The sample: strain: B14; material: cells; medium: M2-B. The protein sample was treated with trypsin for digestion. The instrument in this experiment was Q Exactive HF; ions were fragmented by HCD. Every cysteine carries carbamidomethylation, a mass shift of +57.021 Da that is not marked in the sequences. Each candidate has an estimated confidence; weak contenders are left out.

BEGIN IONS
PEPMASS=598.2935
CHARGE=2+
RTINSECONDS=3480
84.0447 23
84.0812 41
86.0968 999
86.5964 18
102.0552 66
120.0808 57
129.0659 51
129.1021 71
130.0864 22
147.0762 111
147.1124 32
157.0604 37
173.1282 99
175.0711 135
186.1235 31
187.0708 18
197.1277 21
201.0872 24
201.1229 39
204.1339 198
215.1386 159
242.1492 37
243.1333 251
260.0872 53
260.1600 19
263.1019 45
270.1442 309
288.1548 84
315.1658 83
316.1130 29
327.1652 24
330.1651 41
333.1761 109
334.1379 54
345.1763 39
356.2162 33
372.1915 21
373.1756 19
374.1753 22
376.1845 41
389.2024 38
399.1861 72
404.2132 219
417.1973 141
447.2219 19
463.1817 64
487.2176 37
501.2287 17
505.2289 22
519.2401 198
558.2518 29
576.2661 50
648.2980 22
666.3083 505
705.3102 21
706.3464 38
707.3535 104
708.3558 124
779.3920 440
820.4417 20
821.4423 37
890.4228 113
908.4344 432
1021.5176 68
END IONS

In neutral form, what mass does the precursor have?
(m/z − 1.00728) × 2 = 1194.572 Da.

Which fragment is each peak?
imm. E-H2O at 84.0447; imm. K-NH3 at 84.0812; imm. L/I at 86.0968; imm. E at 102.0552; imm. F at 120.0808; y1-H2O+ at 129.1021; y1-NH3+ at 130.0864; a2+ at 147.0762; y1+ at 147.1124; b2-H2O+ at 157.0604; int. SI-CO at 173.1282; b2+ at 175.0711; y2-H2O+ at 186.1235; int. DA at 187.0708; int. AE at 201.0872; int. SI at 201.1229; y2+ at 204.1339; int. IE-CO at 215.1386; int. IE at 243.1333; a3+ at 260.1600; int. FD at 263.1019; b3-H2O+ at 270.1442; b3+ at 288.1548; y3-H2O+ at 315.1658; int. DAE at 316.1130; int. SIE at 330.1651; y3+ at 333.1761; int. FDA at 334.1379; int. IEI at 356.2162; int. IFD at 376.1845; a4+ at 389.2024; b4-H2O+ at 399.1861; y4+ at 404.2132; b4+ at 417.1973; int. IFDA at 447.2219; int. FDAE at 463.1817; y5-H2O+ at 501.2287; int. EIFD at 505.2289; y5+ at 519.2401; y6-H2O+ at 648.2980; y6+ at 666.3083; y7+ at 779.3920; y8-H2O+ at 890.4228; y8+ at 908.4344; y9+ at 1021.5176

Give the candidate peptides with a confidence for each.
SSIEIFDAEGK (very strong)

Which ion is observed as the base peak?
Peak at m/z 86.0968, assigned imm. L/I: the immonium ion of leucine or isoleucine.